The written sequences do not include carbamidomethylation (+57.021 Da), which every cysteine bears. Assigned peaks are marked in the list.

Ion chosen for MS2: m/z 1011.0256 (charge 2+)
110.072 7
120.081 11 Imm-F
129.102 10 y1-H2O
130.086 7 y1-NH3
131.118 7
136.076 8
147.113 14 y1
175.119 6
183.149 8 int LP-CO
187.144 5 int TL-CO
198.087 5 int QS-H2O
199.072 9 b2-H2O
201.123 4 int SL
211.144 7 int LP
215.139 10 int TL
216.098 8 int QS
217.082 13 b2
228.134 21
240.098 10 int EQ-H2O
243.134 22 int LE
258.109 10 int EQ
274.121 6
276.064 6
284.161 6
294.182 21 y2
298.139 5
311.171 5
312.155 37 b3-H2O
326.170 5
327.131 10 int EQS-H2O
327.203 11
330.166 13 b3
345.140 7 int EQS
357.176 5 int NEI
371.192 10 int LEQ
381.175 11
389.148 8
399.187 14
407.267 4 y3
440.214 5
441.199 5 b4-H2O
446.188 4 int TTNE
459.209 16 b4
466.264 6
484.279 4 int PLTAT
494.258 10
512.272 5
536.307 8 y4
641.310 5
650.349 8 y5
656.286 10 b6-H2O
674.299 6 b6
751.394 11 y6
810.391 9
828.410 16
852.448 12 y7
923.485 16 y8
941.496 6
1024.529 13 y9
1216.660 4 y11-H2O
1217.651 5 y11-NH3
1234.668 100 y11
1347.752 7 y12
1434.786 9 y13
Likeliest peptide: DTLEQSLPLTATTNEIFK
P(correct): 99%
Modifications: none
Theoretical neutral mass: 2020.0365 Da
Share of listed intensity explained: 73%
Backbone bonds with an ion: 15 of 17
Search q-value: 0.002
Neutral mass: 2020.037 Da
Termini: one end was not made by the enzyme

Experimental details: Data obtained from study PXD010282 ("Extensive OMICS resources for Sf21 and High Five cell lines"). The study's record names Spodoptera frugiperda and Trichoplusia ni. The sample: strain: Sf21; material: cells; extract: tryptic peptides, high pH reversed-phase prefractionated; method: MaxQuant Andromeda peak list, HCD FTMS. Protease for the digest: trypsin. These are deconvoluted peaks, so an ion of higher charge, the precursor included, can appear at its 1+ m/z.